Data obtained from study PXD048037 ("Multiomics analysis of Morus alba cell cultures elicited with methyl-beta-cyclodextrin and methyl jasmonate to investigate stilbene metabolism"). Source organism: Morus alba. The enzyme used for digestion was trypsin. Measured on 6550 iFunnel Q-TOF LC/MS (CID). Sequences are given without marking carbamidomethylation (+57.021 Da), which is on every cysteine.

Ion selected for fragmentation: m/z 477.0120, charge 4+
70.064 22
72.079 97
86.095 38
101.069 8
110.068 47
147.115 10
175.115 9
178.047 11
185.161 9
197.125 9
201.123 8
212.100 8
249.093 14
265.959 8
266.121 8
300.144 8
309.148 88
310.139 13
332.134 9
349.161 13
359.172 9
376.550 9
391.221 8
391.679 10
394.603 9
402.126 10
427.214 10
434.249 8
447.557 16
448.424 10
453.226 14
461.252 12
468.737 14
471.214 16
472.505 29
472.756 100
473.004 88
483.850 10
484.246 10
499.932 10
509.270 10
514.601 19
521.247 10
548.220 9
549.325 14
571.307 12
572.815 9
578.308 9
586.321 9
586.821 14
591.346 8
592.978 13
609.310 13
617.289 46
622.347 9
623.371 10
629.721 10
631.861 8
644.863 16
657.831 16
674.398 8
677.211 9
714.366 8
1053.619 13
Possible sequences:
#1 QHVILPNHIHVPESER - fairly high, 90%
Modifications: none; Elemental formula: C84H133N27O24; Calculated mass: 1904.0017 Da; Share of listed intensity explained: 62%; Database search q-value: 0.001; Source protein: GBF-interacting protein 1 N-terminal domain-containing protein (L484_004857, W9QMQ8); Position in protein: 418-433; Measured neutral mass: 1904.019 Da
Fragment annotation:
  617.289 y5
  309.148 y5^2+
  427.214 y7^2+
  609.310 y10^2+
  657.831 y11^2+
  714.366 y12^2+
  592.978 y15^3+
  266.121 b2
  644.863 b11^2+
  300.144 y5-H2O^2+
  461.252 b4-NH3
  586.321 b10-H2O^2+
  586.821 b10-NH3^2+
  101.069 a1
  472.505 p-H2O^4+
  472.756 p-NH3^4+
  349.161 internal-PNH
  70.064 immonium P
  72.079 immonium V
  86.095 immonium L/I
  110.068 immonium H
  473.004 p-NH3^4+ M+1